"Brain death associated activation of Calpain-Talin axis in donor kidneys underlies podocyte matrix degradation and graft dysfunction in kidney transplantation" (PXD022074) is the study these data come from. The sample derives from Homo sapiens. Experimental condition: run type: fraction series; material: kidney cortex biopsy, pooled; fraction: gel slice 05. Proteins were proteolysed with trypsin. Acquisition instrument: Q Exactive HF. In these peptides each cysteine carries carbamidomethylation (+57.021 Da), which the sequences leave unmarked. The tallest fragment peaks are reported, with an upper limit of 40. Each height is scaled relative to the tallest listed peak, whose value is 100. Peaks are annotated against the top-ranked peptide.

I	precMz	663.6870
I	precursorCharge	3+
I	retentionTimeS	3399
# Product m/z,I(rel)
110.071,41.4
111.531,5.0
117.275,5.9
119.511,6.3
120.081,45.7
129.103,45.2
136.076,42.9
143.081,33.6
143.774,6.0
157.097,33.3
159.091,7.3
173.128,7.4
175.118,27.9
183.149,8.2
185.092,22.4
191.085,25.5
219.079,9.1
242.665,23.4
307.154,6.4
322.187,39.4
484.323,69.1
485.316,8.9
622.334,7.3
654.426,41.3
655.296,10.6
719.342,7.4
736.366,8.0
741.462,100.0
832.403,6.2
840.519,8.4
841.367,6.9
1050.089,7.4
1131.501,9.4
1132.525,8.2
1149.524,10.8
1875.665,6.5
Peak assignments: 175.12 y1, 484.32 y4, 242.67 y4²⁺, 654.43 y6, 741.46 y7, 840.52 y8, 185.09 b2, 832.40 b7, 1149.52 b10, 1131.50 b10-H2O, 157.10 a2, 110.07 Imm-H, 120.08 Imm-F, 136.08 Imm-Y
Interpretation: SPIYSHFSETVSGLPVIR
Probability correct: 90%
Chemical formula: C91H141N23O27 | Precursor error: +1.2 ppm | Share of listed intensity explained: 64% | Bonds covered: 7 of 17 | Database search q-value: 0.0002 | Organism: Homo sapiens | Neutral mass: 1988.039 Da | Residues the ladder does not order: S1-P2, I3-F7, S8-T10, G13-L14, P15-I17